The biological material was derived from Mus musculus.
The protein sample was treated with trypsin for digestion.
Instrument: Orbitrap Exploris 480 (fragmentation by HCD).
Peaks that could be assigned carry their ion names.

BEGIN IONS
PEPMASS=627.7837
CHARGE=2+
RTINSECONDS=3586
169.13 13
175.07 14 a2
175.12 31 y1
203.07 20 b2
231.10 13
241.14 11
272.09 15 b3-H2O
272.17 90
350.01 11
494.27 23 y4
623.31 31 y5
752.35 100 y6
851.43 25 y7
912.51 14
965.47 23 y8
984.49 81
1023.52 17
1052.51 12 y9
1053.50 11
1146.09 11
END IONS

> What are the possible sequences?
  DSSNVEEAFTR, 99%

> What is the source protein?
Ras-related protein Rab-43 (Rab43, Q8CG50), residues 163 to 173; the same sequence is also encoded elsewhere (other genes: 1).

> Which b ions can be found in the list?
b2.

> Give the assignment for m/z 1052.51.
The signal at m/z 1052.51 is annotated y9: the last 9 residues (SNVEEAFTR), charge 1+.